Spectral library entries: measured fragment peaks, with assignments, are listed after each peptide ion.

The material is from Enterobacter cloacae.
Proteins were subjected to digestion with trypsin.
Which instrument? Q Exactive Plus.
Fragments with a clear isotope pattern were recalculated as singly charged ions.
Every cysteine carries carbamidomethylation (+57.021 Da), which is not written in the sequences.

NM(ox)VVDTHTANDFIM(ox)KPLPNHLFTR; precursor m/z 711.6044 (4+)
198.087/827 = b2-64
199.181/418
212.140/499
213.160/5000
216.098/792
221.091/455
223.156/574
226.083/386
227.176/789
228.134/516
239.113/453
244.093/1052
245.059/524 = b2-17
251.151/705
262.086/3369 = b2
276.138/751
299.106/392
326.244/3354
361.154/769 = b3
391.161/911
397.319/518
423.236/688 = y3
425.312/878
533.308/934
536.322/848 = y4
587.316/397
603.811/445
604.317/1048
632.377/757
648.341/582
673.386/643 = y5
689.361/745
731.354/452
732.370/422
738.378/728
738.394/580
760.433/2637
766.345/428
770.338/593
774.401/475
799.387/460
816.453/525
838.439/525
846.431/621
873.520/1223
874.479/573
884.377/1780
884.479/1120 = y7
884.489/1724
910.415/459
921.456/469
922.442/502
945.488/467
967.489/404
973.515/588
981.445/662
997.460/10000
1033.552/2179
1038.526/465
1042.469/385
1077.580/417 = y9-17
1094.614/8149 = y9
1096.523/6426
1096.537/757
1114.509/395
1171.664/784
1180.621/1593
1195.549/551
1195.607/918
1209.616/5947
1222.707/1288 = y10
1291.676/676 = y22^2
1305.760/814
1338.671/391
1369.745/1130 = y11
1405.687/1033
1423.704/2747
1572.826/521
1629.899/531 = y13
1858.968/1135 = y15
1865.988/681
1930.004/1510 = y16
1967.049/1124 = y17-64
2031.065/2198 = y17
2131.088/4011
2168.124/767 = y18
2206.148/396
2251.140/576 = y19-18
2269.164/942 = y19
2366.176/672 = y20-18
2384.186/1740 = y20
2419.248/1128 = y21-64
2465.236/1732 = y21-18
2483.253/3438 = y21
2518.340/1218 = y22-64
2565.321/657 = y22-17
2582.330/2185 = y22
2665.367/501 = y23-64
2719.372/431
2745.336/652
Confidence: very strong